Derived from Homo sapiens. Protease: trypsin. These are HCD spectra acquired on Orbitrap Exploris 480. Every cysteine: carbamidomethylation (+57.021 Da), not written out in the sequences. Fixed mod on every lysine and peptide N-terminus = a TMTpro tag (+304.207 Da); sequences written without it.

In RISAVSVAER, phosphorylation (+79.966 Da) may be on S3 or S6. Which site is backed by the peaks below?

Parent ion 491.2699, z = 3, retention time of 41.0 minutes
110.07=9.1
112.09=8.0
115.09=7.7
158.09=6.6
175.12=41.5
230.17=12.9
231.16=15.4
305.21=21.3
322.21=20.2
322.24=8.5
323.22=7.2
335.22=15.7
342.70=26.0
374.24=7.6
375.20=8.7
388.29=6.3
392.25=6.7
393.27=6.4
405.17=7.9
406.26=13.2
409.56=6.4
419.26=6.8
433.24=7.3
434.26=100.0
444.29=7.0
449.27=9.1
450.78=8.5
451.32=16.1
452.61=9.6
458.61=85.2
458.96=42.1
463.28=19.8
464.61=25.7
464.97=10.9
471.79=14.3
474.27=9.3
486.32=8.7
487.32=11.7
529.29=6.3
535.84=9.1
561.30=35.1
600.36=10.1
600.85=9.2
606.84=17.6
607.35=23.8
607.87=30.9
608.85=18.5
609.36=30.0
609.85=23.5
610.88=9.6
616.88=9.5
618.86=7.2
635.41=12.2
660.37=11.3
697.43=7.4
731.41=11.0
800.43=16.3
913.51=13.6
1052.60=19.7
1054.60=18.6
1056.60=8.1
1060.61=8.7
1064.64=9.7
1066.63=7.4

S3 is the modified position, so the peptide reads RIS[+79.9663]AVSVAER. What is seen for y5 at 561.30, y6 at 660.37 and y7 at 731.41 fits S3 and does not fit S6.

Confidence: 0.99
Interpreted peaks: 175.12 = y1 +R, 375.20 = y3 +AE, 474.27 = y4 +V, 561.30 = y5 +S, 660.37 = y6 +V, 731.41 = y7 +A, 231.16 = b1++ +R, 158.09 = y1-NH3, 800.43 = y8-H3PO4, 913.51 = y9-H3PO4, 322.21 = b3-H3PO4++, 450.78 = b6-H3PO4++, 535.84 = b8-H3PO4++, 600.36 = b9-H3PO4++, 458.61 = precursor-H3PO4+++, 112.09 = immonium R-NH3, 305.21 = whole tag